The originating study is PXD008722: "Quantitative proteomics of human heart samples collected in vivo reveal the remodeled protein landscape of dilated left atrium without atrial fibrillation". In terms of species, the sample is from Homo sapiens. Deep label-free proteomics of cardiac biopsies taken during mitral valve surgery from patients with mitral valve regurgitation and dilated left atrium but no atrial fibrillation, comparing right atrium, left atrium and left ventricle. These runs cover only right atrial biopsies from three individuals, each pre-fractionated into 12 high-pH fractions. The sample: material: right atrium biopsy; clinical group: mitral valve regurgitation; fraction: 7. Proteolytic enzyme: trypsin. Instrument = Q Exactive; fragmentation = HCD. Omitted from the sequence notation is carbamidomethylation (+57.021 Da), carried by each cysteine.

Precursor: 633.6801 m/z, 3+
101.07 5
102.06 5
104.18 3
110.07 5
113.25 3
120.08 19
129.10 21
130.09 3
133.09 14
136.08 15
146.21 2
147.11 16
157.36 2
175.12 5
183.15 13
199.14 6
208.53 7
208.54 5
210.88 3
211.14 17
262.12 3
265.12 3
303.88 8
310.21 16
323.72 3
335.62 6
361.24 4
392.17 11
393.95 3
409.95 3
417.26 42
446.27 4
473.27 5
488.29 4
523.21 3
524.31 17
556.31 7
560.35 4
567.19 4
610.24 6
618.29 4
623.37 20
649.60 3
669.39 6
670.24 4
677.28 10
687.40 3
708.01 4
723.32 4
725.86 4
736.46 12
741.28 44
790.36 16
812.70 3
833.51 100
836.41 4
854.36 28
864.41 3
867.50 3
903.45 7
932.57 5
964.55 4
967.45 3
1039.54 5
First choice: MLM[Oxidation]MM[Oxidation]ALLVPLVYTIK, probability 0.55; M[Oxidation]LMMM[Oxidation]ALLVPLVYTIK, probability 0.30
Source protein: Cytochrome c1, heme protein, mitochondrial (CYC1, P08574) | Taxon: Homo sapiens | Measured neutral mass: 1898.018 Da
Marked peaks for the first candidate:
y1	147.11
y3	361.24
y4	524.31
y5	623.37
y6	736.46
y7	833.51
y7^2	417.26
y8	932.57
b3	392.17
b4	523.21
b5	670.24
b6	741.28
b7	854.36
b8	967.45
y1-18	129.10
y1-17	130.09
b6-64	677.28
b7-64	790.36
b8-64	903.45
int PL-28	183.15
int PL	211.14
int YT	265.12
int LVP	310.21
int PLVY	473.27
int PLVYTI	687.40
Imm-Y	136.08